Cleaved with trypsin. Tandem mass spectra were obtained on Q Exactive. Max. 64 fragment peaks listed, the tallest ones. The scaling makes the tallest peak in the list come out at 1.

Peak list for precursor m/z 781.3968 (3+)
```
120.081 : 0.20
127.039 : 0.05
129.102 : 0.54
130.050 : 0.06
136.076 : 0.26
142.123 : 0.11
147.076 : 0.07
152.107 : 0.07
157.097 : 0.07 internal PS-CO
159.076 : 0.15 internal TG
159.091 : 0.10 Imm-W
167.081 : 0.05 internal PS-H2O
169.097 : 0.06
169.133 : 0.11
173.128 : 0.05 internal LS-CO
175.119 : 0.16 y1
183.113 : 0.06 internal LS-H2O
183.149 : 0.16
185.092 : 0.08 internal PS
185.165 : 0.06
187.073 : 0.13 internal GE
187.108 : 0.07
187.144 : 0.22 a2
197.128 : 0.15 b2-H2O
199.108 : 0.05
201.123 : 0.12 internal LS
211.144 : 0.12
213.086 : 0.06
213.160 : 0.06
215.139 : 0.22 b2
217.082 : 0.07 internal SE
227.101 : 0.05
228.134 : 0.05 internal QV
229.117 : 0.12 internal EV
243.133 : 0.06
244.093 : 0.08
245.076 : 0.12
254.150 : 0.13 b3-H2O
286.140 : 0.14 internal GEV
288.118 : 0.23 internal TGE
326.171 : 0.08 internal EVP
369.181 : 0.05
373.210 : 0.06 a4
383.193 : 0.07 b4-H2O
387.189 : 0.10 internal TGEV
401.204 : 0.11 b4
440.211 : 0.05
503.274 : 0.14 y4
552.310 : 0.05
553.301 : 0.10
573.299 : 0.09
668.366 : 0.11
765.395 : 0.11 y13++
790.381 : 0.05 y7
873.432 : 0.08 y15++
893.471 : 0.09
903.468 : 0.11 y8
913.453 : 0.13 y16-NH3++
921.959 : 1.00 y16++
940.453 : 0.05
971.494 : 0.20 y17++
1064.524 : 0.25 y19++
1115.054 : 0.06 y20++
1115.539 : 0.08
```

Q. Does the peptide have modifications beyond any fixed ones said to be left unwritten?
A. The answer is no.

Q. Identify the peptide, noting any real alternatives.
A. LTGEVPSEQQVRDLSAEWAAR
Confidence: very high

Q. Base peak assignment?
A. The ion y16++ accounts for m/z 921.959: the last 16 residues (PSEQQVRDLSAEWAAR), charge 2+.